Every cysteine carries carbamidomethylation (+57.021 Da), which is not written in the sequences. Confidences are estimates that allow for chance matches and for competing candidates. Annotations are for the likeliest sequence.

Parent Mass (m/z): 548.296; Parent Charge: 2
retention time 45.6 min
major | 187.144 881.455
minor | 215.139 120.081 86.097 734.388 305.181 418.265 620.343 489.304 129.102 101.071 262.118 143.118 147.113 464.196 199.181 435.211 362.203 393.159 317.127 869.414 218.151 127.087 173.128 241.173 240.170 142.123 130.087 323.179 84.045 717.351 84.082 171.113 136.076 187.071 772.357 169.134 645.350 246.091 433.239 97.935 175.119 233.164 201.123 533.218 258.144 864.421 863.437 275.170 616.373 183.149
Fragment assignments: 187.14 a2, 881.46 y8, 215.14 b2, 120.08 immonium F, 86.10 immonium L/I, 734.39 y7, 305.18 y3, 418.27 y4, 620.34 y6, 489.30 y5, 129.10 y1-18, 262.12 int(FN), 147.11 y1, 464.20 int(FNMA), 362.20 b3, 393.16 int(FNM), 317.13 int(NMA), 218.15 y2, 130.09 y1-17, 717.35 y7-17, 84.08 immonium K-17, 246.09 int(NM), 201.12 y2-17, 864.42 y8-17, 863.44 y8-18
Match: TIFNMALSAK, probability 99%
Chemical formula: C49H82N12O14S; Calculated mass: 1094.5794 Da; Bonds covered: 8 of 9; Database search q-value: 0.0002; Protein's organism: Psylliodes chrysocephalus; Neutral mass: 1094.577 Da; Order not shown by the fragments: T1-I2

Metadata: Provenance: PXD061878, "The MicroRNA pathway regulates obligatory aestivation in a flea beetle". Species: Psylliodes chrysocephalus. Sample conditions: material: whole body, adult females (pool of 4). Digestion protease: trypsin. Acquisition: HCD on Q Exactive.